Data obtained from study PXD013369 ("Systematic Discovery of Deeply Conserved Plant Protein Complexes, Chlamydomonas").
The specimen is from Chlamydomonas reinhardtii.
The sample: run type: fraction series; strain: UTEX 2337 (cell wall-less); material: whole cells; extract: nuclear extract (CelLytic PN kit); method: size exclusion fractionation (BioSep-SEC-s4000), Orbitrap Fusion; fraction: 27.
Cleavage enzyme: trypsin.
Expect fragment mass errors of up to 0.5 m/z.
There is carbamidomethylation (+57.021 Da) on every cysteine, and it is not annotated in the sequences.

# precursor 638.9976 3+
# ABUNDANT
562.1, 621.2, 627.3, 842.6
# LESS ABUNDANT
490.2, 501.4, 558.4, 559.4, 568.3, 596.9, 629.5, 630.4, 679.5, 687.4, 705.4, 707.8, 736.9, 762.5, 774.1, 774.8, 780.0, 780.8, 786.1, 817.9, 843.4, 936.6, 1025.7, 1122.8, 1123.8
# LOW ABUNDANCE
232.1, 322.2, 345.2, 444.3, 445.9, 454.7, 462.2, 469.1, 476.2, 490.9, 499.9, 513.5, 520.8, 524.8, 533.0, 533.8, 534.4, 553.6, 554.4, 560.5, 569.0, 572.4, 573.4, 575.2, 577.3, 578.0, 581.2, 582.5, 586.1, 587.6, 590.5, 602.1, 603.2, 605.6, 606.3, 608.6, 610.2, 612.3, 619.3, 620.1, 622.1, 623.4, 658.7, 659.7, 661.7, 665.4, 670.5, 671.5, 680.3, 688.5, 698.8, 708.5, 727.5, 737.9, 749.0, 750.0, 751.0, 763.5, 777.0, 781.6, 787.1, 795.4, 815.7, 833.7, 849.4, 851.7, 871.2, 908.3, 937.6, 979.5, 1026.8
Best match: GVAGHSSAQLASSGFGGVLGR
Conf.: confident, 99%
Mods: none | Theoretical neutral mass: 1913.9708 Da | Error: +0.1 ppm | Bonds covered: 11 of 20 | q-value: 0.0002 | Taxon: Chlamydomonas reinhardtii | Observed mass: 1913.971 Da | Residues whose order the peaks leave open: G1-Q9, G20-R21
Annotated peaks:
* 232.1 = y2
* 345.2 = y3
* 444.3 = y4
* 454.7 = b10^2+
* 469.1 = y10^2+
* 490.2 = b11^2+
* 501.4 = y5
* 533.8 = b12^2+
* 558.4 = y6
* 577.3 = b13^2+
* 596.9 = b14-H2O^2+
* 670.5 = b15-H2O^2+
* 679.5 = b15^2+
* 687.4 = y7-H2O
* 688.5 = y7-H2O isotope
* 705.4 = y7
* 707.8 = b16^2+
* 762.5 = y8
* 763.5 = y8 isotope
* 777.0 = b18-H2O^2+
* 786.1 = b18^2+
* 795.4 = b9
* 842.6 = b19^2+
* 849.4 = y9
* 871.2 = b20^2+ or y19-H2O^2+
* 936.6 = y10
* 937.6 = y10 isotope
* 979.5 = b11